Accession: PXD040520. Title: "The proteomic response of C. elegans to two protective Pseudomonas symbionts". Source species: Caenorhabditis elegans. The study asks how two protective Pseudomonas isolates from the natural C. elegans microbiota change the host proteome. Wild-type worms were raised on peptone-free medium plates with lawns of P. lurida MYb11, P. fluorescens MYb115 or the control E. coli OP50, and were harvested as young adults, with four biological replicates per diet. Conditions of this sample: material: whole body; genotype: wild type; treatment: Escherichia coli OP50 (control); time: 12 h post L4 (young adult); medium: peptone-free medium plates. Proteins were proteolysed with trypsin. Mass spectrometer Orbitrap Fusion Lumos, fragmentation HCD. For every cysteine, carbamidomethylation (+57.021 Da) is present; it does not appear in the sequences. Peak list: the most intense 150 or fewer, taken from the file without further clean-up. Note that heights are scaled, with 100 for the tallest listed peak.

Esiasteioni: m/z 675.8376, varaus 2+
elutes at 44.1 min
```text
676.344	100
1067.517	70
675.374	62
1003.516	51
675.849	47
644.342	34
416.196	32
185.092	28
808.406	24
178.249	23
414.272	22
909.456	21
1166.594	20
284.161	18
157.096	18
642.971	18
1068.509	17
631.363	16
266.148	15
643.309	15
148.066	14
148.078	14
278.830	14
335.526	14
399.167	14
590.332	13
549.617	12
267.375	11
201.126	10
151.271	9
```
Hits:
* SPVGTTAM(ox)QVTSR | fairly confident
Modifications: oxidation on M8
Bonds covered: 5 of 12
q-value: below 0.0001
Source protein: Very-long-chain (3R)-3-hydroxyacyl-CoA dehydratase hpo-8 (hpo-8, O17040)
Protein's organism: Caenorhabditis elegans
Residues the ladder does not order: S1-P2, G4-T5, A7-M8, Q9-R13
Ion assignments:
mz,ion
590.332,y5
808.406,y7
909.456,y8
1067.517,y10
1166.594,y11
185.092,b2
284.161,b3
266.148,b3-H2O
157.096,a2
201.126,int. VT